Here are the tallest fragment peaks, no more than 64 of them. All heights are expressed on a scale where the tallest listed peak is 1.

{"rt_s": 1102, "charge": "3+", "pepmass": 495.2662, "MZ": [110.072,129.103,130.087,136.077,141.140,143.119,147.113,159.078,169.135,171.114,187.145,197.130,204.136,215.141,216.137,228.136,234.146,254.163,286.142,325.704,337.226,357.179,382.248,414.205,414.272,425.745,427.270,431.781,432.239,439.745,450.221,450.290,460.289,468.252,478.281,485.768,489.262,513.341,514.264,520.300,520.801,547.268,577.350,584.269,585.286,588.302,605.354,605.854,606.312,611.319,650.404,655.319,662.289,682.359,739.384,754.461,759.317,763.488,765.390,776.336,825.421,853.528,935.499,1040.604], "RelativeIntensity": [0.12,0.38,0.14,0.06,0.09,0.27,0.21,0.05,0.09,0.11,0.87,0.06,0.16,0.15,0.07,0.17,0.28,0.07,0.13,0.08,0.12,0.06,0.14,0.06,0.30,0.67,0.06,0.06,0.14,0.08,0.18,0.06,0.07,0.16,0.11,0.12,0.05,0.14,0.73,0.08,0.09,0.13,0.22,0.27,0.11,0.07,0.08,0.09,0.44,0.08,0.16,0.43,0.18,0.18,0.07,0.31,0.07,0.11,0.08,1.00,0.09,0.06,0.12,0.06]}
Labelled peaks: 514.264 b(4); 606.312 y(6); 129.103 y(1)-H2O; 234.146 y(2); 147.113 y(1); 682.359 b(6); 450.221 y(4); 468.252 b(9)++; 130.087 y(1)-NH3; 485.768 y(10)++; 935.499 b(9); 611.319 b(5); 439.745 b(8)++; 765.390 b(7); 216.137 y(2)-H2O; 588.302 y(6)-H2O; 489.262 prec-H2O+++
Shortlist:
1) ERIDPAT(-h2o)LGVSESK (85%)
2) none of these (15%)
Elemental formula: C63H106N18O23 | Explained intensity: 29% | Cleavages seen: 9 of 13 | Protein: Anthranilate phosphoribosyltransferase (trpD, A0A4P6HNZ5) | Protein positions: 248-261 | Observed mass: 1482.777 Da

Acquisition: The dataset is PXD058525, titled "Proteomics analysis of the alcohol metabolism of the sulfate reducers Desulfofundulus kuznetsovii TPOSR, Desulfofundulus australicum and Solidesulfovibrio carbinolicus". Recorded for this sample: material: cells; genotype: wild type; treatment: electron donor: ethanol; dose: 20 mM; medium: sulfate basal medium with cobalt and vitamin B12; time: mid-exponential phase. The digesting enzyme was trypsin. Note that the data were acquired on Orbitrap Exploris 480 with HCD fragmentation.